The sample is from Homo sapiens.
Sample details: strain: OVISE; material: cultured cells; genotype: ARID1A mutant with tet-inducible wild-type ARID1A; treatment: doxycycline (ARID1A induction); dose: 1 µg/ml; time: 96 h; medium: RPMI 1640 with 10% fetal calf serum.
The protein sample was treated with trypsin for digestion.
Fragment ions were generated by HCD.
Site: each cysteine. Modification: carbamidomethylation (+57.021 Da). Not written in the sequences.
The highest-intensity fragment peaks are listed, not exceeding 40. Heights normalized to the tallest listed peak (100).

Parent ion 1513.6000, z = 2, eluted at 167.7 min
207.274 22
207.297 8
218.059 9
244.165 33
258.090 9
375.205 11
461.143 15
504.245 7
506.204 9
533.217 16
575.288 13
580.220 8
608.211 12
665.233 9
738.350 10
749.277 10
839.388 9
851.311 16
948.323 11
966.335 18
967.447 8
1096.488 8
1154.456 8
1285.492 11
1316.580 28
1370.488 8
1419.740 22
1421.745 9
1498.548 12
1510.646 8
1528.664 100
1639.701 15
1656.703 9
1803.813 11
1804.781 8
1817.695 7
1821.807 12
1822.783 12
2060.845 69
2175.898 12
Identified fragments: 244.17 = y2, 375.21 = y3, 504.25 = y4, 575.29 = y5, 738.35 = y6, 839.39 = y7, 967.45 = y8, 1096.49 = y9, 1316.58 = y11, 1528.66 = y13, 1656.70 = y14, 1803.81 = y15, 2060.85 = y17, 2175.90 = y18, 218.06 = b2, 461.14 = b4, 608.21 = b5, 665.23 = b6, 851.31 = b7, 966.34 = b8, 1370.49 = b11, 1498.55 = b12, 1510.65 = y13-18, 1639.70 = y14-17, 948.32 = b8-18, 580.22 = a5, 258.09 = int. PC, 506.20 = int. DFGW, 533.22 = int. PCFQ
Best candidate: GCQDFGWDPCFQPDGYEQTYAEMPK (confidence 99%)
Modifications: only the fixed ones; Monoisotopic mass: 3025.1993 Da; Mass error: -4.6 ppm; Intensity explained: 80%; Protein match: Inosine triphosphate pyrophosphatase (ITPA, Q9BY32); Position in protein: 145-169; Protein's organism: Homo sapiens; Measured neutral mass: 3025.185 Da